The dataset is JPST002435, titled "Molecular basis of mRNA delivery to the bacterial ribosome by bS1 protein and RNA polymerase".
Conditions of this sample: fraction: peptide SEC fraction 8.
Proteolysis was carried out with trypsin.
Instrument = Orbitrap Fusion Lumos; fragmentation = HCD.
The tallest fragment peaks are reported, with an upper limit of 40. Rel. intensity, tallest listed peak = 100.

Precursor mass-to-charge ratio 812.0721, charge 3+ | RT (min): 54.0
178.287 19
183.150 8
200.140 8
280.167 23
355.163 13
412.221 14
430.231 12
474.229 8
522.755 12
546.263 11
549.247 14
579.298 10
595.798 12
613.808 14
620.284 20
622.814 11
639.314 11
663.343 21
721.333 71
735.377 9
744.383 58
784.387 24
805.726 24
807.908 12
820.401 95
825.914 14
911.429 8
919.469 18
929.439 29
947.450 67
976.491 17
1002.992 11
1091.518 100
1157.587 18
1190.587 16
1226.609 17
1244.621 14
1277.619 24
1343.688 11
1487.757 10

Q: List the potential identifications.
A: QVTTPEQYPLSVN(deam)GVVTAC(cam)NQK
Probability correct: 99%
Competing matches: none found

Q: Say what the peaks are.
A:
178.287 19 unknown
183.150 8 unknown
200.140 8 a2+
280.167 23 unknown
355.163 13 internal PEQ
412.221 14 b4-H2O+
430.231 12 b4+
474.229 8 unknown
522.755 12 unknown
546.263 11 y10++
549.247 14 y4+
579.298 10 unknown
595.798 12 y11++
613.808 14 unknown
620.284 20 y5+
622.814 11 unknown
639.314 11 y12++
663.343 21 unknown
721.333 71 y6+
735.377 9 y14-H2O++
744.383 58 y14++
784.387 24 b7+
805.726 24 unknown
807.908 12 unknown
820.401 95 y7+
825.914 14 y15++
911.429 8 unknown
919.469 18 y8+
929.439 29 b8-H2O+
947.450 67 b8+
976.491 17 y9+
1002.992 11 y18++
1091.518 100 y10+
1157.587 18 b10+
1190.587 16 y11+
1226.609 17 b11-H2O+
1244.621 14 b11+
1277.619 24 y12+
1343.688 11 b12+
1487.757 10 y14+

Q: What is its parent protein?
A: UPF0502 protein YceH (yceH, Q8X8M9), residues 20 to 41.